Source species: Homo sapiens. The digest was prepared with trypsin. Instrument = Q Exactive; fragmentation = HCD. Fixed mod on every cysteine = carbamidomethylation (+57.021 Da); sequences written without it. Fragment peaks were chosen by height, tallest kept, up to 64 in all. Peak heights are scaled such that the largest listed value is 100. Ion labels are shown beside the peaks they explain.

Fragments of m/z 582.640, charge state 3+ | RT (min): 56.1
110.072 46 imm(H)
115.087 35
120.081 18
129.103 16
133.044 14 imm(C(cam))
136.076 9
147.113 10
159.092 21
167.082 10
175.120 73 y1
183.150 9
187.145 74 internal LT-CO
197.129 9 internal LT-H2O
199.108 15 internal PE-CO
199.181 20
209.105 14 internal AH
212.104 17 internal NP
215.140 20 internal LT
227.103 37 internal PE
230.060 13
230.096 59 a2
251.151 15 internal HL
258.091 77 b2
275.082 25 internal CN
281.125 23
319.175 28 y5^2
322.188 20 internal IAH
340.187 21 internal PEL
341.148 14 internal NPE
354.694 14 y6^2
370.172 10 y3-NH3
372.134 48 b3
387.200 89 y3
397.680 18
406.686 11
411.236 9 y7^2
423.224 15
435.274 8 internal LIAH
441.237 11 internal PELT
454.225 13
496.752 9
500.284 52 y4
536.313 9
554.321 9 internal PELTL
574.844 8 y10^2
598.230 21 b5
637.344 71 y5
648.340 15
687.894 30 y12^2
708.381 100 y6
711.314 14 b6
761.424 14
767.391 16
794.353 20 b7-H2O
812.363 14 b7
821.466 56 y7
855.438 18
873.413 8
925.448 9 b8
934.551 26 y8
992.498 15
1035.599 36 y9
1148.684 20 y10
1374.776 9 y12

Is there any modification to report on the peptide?
Modifications to report: none.

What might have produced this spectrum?
PCNPELTLIAHLPDR 0.99

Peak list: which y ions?
y1, y3, y4, y5, y6, y7, y8, y9, y10 and y12.

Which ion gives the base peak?
m/z 708.381 = y6; the last 6 residues (AHLPDR), charge 1+.